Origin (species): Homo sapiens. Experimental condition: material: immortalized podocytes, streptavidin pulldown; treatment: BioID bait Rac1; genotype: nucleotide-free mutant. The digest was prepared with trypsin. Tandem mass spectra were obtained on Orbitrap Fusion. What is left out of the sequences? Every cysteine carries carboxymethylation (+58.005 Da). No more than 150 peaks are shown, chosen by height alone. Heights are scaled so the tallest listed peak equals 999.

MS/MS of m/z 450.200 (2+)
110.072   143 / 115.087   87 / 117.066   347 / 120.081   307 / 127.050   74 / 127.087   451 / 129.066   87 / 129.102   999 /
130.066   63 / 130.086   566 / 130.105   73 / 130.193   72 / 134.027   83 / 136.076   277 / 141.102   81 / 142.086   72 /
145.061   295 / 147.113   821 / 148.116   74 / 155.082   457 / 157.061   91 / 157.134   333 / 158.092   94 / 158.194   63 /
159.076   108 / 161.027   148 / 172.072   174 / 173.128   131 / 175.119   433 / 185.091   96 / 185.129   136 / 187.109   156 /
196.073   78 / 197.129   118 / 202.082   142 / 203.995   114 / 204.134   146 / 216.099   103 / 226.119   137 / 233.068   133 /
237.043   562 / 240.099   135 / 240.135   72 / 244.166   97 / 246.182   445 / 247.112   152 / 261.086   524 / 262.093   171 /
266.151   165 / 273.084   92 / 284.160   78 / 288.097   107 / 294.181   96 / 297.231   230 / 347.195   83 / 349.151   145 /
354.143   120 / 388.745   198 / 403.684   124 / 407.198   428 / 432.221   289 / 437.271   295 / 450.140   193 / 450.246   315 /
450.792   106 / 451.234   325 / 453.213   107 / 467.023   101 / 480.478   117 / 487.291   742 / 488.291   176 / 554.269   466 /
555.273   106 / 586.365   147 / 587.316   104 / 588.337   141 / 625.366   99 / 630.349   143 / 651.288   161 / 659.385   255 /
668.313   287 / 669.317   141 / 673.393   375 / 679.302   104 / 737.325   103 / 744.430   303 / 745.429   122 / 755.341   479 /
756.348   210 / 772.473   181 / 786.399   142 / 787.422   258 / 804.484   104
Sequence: GSSNFCVK
Assignment confidence: very high, 99%
Theoretical neutral mass: 898.3855 Da
Intensity explained: 33%
Backbone bonds with an ion: 6 of 7
Taxon: Homo sapiens
Neutral mass: 898.385 Da
Labelled peaks: 117.07 -> a2; 120.08 -> imm(F); 127.05 -> b2-18; 129.10 -> y1-18; 130.09 -> y1-17; 130.11 -> y1-18 13C; 145.06 -> b2; 147.11 -> y1; 148.12 -> y1 13C; 246.18 -> y2; 349.15 -> internal-SNF; 407.20 -> y3; 554.27 -> y4; 555.27 -> y4 13C; 651.29 -> y5-17; 668.31 -> y5; 669.32 -> y5 13C; 737.33 -> y6-18; 755.34 -> y6; 756.35 -> y6 13C
Further peaks fit a co-eluting peptide: GPASVPSVGK [z=2] - 155.08 -> b2; 204.13 -> y2; 226.12 -> b3; 487.29 -> y5; 673.39 -> y7; 744.43 -> y8